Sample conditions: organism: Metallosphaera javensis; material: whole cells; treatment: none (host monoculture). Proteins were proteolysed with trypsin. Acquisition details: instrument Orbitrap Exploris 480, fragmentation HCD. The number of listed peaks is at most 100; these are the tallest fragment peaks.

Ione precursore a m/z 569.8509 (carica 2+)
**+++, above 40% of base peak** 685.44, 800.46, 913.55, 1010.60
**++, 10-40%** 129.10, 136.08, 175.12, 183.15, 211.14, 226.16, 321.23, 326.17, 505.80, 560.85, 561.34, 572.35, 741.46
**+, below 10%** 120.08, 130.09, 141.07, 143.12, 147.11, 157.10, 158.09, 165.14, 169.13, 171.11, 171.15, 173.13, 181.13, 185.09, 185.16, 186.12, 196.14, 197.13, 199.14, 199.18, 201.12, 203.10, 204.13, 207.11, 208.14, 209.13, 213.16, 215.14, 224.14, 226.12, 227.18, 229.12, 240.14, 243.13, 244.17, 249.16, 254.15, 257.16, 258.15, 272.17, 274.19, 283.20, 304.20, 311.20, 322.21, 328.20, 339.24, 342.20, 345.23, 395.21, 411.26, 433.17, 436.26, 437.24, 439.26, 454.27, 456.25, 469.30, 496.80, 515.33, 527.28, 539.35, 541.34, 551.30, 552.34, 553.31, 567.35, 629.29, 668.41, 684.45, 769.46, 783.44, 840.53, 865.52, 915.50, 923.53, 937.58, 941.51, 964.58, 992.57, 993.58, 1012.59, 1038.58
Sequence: KPIDLGGLAVR
Confidence: secure
Other possibilities: none
Modified residues: none
Precursor mass error: +0.2 ppm
Share of listed intensity explained: 70%
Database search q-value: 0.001
Order not shown by the fragments: G7-L8
Ion assignments: internal LG-CO = 143.12, y1-NH3 = 158.09, internal LG = 171.11, y1 = 175.12, internal PI-CO = 183.15, internal ID-CO = 201.12, b2-H2O = 208.14, b2-NH3 = 209.13, internal PI = 211.14, b2 = 226.16, internal ID = 229.12, y2-NH3 = 257.16, y2 = 274.19, b3-H2O = 321.23, b3-NH3 = 322.21, internal PID = 326.17, y3-NH3 = 328.20, b3 = 339.24, internal IDL = 342.20, y3 = 345.23, b4-H2O = 436.26, b4-NH3 = 437.24, internal PIDL = 439.26, b4 = 454.27, y10-H2O^2+ = 496.80, y10^2+ = 505.80, y5 = 515.33, prec-H2O^2+ = 560.85, prec-NH3^2+ = 561.34, b5 = 567.35, y6 = 572.35, y7-NH3 = 668.41, y7 = 685.44, y8-NH3 = 783.44, y8 = 800.46, b9 = 865.52, y9 = 913.55, b10 = 964.58, y10-NH3 = 993.58, y10 = 1010.60